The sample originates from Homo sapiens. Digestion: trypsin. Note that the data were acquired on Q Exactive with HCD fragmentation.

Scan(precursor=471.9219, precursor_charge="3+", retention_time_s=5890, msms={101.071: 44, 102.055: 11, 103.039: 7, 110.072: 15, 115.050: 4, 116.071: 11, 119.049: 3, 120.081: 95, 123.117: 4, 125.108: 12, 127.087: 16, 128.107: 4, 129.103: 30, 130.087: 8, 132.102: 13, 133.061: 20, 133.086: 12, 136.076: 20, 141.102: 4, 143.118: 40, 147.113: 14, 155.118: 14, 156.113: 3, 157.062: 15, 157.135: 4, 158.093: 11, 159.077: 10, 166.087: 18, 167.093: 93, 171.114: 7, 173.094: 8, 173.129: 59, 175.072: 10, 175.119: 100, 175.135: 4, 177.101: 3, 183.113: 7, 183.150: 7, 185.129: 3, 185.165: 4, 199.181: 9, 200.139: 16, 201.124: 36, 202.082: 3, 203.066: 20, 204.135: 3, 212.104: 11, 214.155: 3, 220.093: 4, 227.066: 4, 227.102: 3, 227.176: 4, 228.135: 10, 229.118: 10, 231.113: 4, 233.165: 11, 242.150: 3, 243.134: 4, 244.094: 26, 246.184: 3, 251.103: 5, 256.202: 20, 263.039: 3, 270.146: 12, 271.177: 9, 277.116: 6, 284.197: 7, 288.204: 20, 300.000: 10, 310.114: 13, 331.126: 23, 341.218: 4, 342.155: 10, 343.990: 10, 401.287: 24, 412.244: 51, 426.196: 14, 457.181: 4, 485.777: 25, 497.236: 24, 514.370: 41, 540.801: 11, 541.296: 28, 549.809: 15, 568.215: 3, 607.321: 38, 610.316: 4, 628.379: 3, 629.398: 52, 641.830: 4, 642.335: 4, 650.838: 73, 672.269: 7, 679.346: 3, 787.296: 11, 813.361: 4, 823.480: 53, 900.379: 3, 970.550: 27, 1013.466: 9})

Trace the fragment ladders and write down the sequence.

The precursor has m/z 471.9219 and charge 3+, which gives a neutral mass of 1412.744 Da.

Here is the y series, read from the C-terminus and starting from water plus a proton (19.018):
y1 175.119: +156.101 = R
y2 288.204: +113.085 = L/I
y3 401.287: +113.083 = L/I
y4 514.370: +113.083 = L/I
y5 629.398: +115.028 = D
y6 823.480: +194.082 = H(+57.02)
y7 970.550: +147.070 = F
From the final y ion to the full peptide (MH+): 443.20 = an unresolved gap

b ladder from the N-terminus, baseline proton = 1.007:
b2 201.124: +200.117 = tentatively L/I + S, or T + V, order unknown
b(n) 900.379: +699.255 = an unresolved gap
b(n) 1013.466: +113.087 = L/I
Step from the last b ion to MH+ less water: 382.27 = an unresolved gap

Given the precursor mass, the b ion at 201.124 and the y ion at 970.550 break bonds that are 243.08 apart: tentatively D + Q, or E + N, or G + W, order unknown

What the steps support is [200.117][243.08]FH(cam)DLLLR; they leave the rest open. Each L may be isoleucine.

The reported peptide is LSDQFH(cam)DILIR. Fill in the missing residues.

200.117 Da is LS, whose residues add up to 200.116.
243.08 Da is DQ, whose residues add up to 243.086.
Calculated mass 1412.741 Da; observed 1412.744 Da.

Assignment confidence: 90%
Fragment ions:
ion	m/z
y1	175.119
immonium F	120.081
y10^2	650.838
a2	173.129
y6	823.480
y5	629.398
y6^2	412.244
immonium Q	101.071
y4	514.370
y9^2	607.321
b2	201.124
y8-NH3^2	541.296
y7	970.550
internal DQ	244.094
y7^2	485.777
y3	401.287
internal SDQ	331.126
y2	288.204
internal SD	203.066
y8^2	549.809
immonium H	110.072
b4-H2O	426.196
internal H(cam)D	310.114
y1-NH3	158.093
y8-H2O^2	540.801
internal DI	229.118
internal FH(cam)	342.155
internal SD-CO	175.072
y2-NH3	271.177
b8	1013.466
internal IL-CO	199.181
b2-H2O	183.113
y10-H2O^2+i	642.335
internal IL	227.176
y10-H2O^2	641.830
internal FH(cam)D	457.181
b7	900.379